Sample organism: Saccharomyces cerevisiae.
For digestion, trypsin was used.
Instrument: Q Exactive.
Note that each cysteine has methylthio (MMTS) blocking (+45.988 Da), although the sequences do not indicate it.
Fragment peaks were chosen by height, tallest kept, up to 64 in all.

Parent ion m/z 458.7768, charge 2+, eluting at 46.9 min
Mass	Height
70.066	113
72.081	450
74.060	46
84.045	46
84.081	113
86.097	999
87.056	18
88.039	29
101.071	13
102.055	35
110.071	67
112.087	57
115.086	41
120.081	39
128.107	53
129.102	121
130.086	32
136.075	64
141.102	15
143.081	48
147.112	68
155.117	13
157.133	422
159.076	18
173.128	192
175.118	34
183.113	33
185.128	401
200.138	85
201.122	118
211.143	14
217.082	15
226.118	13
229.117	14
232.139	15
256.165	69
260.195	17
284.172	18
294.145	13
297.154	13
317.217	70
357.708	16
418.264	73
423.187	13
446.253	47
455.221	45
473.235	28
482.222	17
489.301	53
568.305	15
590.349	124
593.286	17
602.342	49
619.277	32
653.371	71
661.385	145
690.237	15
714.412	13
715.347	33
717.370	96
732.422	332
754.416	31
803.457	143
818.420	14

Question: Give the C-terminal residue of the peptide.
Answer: K, that is, lysine.

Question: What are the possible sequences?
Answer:
#1 LAAATATGIK 99%

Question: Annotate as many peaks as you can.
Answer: 147.112: y1+, 260.195: y2+, 317.217: y3+, 418.264: y4+, 489.301: y5+, 590.349: y6+, 661.385: y7+, 732.422: y8+, 803.457: y9+, 185.128: b2+, 256.165: b3+, 129.102: y1-H2O+, 130.086: y1-NH3+, 714.412: y8-H2O+, 357.708: y8-H2O++, 157.133: a2+, 115.086: int(AA-CO), 143.081: int(AA), 159.076: int(TG), 74.060: T immonium, 84.081: K-NH3 immonium, 86.097: L/I immonium

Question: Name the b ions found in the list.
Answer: b2 and b3.

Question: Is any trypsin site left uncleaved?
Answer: No.

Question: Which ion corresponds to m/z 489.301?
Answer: m/z 489.301 = y5+; the last 5 residues (ATGIK), charge 1+.

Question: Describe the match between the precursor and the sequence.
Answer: The calculated m/z comes out at 458.7767, for an error of +0.1 ppm.